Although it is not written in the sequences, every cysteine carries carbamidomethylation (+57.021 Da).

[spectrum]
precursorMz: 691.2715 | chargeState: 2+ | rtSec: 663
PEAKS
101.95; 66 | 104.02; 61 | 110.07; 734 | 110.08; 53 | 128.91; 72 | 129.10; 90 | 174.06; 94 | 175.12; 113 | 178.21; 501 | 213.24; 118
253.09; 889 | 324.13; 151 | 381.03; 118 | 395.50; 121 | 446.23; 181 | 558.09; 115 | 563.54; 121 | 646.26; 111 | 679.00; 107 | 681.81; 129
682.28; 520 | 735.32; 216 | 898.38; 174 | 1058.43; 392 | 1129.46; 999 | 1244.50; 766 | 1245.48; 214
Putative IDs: {"HDACYSSDEAAR": "90%"}
Modified residues: only the fixed ones
Theoretical neutral mass: 1380.5364 Da
Backbone bonds with an ion: 7 of 11
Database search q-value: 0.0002
Measured neutral mass: 1380.528 Da
Fragment annotation: H immonium = 110.07; y1 = 175.12; b2 = 253.09; b3 = 324.13; y4 = 446.23; p-18^2 = 682.28; y7 = 735.32; y8 = 898.38; y9 = 1058.43; y10 = 1129.46; y11 = 1244.50

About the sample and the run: Synthetic tryptic peptides representing human proteins were made in pools of about 1,000 peptides and measured by LC-MS/MS. Runs differ by peptide pool and by fragmentation method (HCD, CID, ETD, EThCD), to build a spectral library for deep-learning spectrum prediction. Conditions of this sample: run type: standard; material: synthetic tryptic peptide pool. Instrument = Orbitrap Fusion ETD; fragmentation = HCD. The peptides are synthetic standards.